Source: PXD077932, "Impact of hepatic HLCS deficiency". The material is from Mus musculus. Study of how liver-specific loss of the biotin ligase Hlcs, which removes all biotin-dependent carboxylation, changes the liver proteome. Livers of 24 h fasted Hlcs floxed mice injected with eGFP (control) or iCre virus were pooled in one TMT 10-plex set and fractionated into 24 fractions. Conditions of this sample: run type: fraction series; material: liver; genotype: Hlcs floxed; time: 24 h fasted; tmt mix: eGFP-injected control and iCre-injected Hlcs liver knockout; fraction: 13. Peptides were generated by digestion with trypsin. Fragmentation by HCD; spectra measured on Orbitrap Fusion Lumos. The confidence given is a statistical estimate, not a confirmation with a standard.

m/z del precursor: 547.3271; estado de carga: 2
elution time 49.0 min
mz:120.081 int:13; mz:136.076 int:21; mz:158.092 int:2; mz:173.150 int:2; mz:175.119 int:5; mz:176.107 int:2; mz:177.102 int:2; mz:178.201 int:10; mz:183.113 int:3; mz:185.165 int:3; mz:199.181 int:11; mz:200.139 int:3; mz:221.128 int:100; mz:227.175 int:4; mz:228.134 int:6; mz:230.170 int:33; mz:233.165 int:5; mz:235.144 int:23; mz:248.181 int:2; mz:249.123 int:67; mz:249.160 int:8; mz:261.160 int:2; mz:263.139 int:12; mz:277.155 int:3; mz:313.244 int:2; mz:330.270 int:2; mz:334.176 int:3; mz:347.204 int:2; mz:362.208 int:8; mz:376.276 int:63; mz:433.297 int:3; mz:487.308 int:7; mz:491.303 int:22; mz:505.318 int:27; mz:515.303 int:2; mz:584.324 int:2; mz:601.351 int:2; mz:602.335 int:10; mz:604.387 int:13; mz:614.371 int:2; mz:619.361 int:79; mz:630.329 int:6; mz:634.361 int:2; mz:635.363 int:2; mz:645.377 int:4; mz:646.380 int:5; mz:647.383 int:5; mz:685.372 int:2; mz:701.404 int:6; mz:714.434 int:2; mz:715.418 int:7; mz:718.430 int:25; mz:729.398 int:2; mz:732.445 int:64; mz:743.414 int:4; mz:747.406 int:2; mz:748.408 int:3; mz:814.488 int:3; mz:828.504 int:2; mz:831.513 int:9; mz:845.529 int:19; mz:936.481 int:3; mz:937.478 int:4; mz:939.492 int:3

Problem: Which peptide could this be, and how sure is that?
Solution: TFILNEK[TMT6plex] (prob. 99%)

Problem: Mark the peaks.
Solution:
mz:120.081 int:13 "immonium F"; mz:136.076 int:21 "none"; mz:158.092 int:2 "none"; mz:173.150 int:2 "none"; mz:175.119 int:5 "none"; mz:176.107 int:2 "none"; mz:177.102 int:2 "none"; mz:178.201 int:10 "none"; mz:183.113 int:3 "none"; mz:185.165 int:3 "none"; mz:199.181 int:11 "internal IL-CO"; mz:200.139 int:3 "internal LN-CO"; mz:221.128 int:100 "a2"; mz:227.175 int:4 "internal IL"; mz:228.134 int:6 "internal LN"; mz:230.170 int:33 "whole tag"; mz:233.165 int:5 "internal FI-CO"; mz:235.144 int:23 "none"; mz:248.181 int:2 "none"; mz:249.123 int:67 "b2"; mz:249.160 int:8 "none"; mz:261.160 int:2 "internal FI"; mz:263.139 int:12 "none"; mz:277.155 int:3 "none"; mz:313.244 int:2 "none"; mz:330.270 int:2 "none"; mz:334.176 int:3 "none"; mz:347.204 int:2 "none"; mz:362.208 int:8 "b3"; mz:376.276 int:63 "y1"; mz:433.297 int:3 "none"; mz:487.308 int:7 "y2-H2O"; mz:491.303 int:22 "none"; mz:505.318 int:27 "y2"; mz:515.303 int:2 "none"; mz:584.324 int:2 "none"; mz:601.351 int:2 "y3-H2O"; mz:602.335 int:10 "y3-NH3"; mz:604.387 int:13 "none"; mz:614.371 int:2 "none"; mz:619.361 int:79 "y3"; mz:630.329 int:6 "none"; mz:634.361 int:2 "none"; mz:635.363 int:2 "none"; mz:645.377 int:4 "none"; mz:646.380 int:5 "none"; mz:647.383 int:5 "none"; mz:685.372 int:2 "none"; mz:701.404 int:6 "none"; mz:714.434 int:2 "y4-H2O"; mz:715.418 int:7 "y4-NH3"; mz:718.430 int:25 "none"; mz:729.398 int:2 "none"; mz:732.445 int:64 "y4"; mz:743.414 int:4 "none"; mz:747.406 int:2 "none"; mz:748.408 int:3 "none"; mz:814.488 int:3 "none"; mz:828.504 int:2 "y5-NH3"; mz:831.513 int:9 "none"; mz:845.529 int:19 "y5"; mz:936.481 int:3 "none"; mz:937.478 int:4 "none"; mz:939.492 int:3 "none"

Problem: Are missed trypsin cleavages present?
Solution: There are none.